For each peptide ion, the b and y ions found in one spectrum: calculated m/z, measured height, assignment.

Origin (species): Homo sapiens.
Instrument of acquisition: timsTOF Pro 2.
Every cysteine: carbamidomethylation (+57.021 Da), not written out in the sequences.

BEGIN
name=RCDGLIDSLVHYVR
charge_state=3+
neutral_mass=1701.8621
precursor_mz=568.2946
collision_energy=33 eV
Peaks
287.658 148 (y4^2)
317.139 89 (b2)
337.193 173 (y5^2)
393.735 107 (y6^2)
432.166 89 (b3)
437.251 162 (y3)
489.187 148 (b4)
551.306 86 (y9^2)
574.310 999 (y4)
602.271 232 (b5)
633.817 112 (b11^2)
673.378 59 (y5)
715.348 174 (b12^2)
715.356 280 (b6)
764.882 109 (b13^2)
773.888 151 (y13^2)
786.462 155 (y6)
830.383 204 (b7)
873.494 66 (y7)
917.415 86 (b8)
988.521 168 (y8)
1030.499 125 (b9)
1101.605 69 (y9)
1129.567 82 (b10)
END

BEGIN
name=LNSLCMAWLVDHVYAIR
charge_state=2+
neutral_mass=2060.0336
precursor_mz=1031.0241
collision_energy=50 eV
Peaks
228.134 496 (b2)
288.203 483 (y2)
315.166 658 (b3)
359.240 451 (y3)
428.250 999 (b4)
522.303 664 (y4)
588.281 509 (b5)
621.372 528 (y5)
719.321 451 (b6)
758.431 458 (y6)
790.359 387 (b7)
873.458 432 (y7)
972.526 483 (y8)
976.438 503 (b8)
1085.610 516 (y9)
1188.590 412 (b10)
1271.690 226 (y10)
1342.727 271 (y11)
1440.676 129 (b12)
1473.767 277 (y12)
1539.745 458 (b13)
END

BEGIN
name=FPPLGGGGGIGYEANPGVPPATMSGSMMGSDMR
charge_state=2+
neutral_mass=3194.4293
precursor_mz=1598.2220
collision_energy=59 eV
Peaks
306.159 695 (y2)
569.308 999 (b6)
626.330 195 (b7)
971.374 195 (y9)
1555.637 999 (y15)
END

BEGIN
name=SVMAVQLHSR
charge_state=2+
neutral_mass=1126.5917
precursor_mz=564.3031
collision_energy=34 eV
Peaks
389.185 614 (b4)
399.210 650 (y3)
640.353 831 (y5)
739.421 722 (y6)
810.458 650 (y7)
941.499 999 (y8)
END

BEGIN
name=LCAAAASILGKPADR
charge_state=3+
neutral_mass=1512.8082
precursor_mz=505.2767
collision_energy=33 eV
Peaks
274.122 92 (b2)
290.146 86 (y2)
322.180 87 (y6^2)
345.159 276 (b3)
361.183 72 (y3)
378.722 116 (y7^2)
416.196 180 (b4)
435.264 120 (y8^2)
458.236 226 (y4)
478.780 128 (y9^2)
487.233 49 (b5)
514.298 112 (y10^2)
549.817 98 (y11^2)
585.336 90 (y12^2)
586.331 97 (y5)
620.854 110 (y13^2)
643.352 999 (y6)
645.302 71 (b7)
700.869 168 (y14^2)
756.436 368 (y7)
758.387 105 (b8)
869.520 335 (y8)
956.552 293 (y9)
1027.589 152 (y10)
1098.627 90 (y11)
1169.664 50 (y12)
1224.677 59 (b13)
1240.701 10 (y13)
END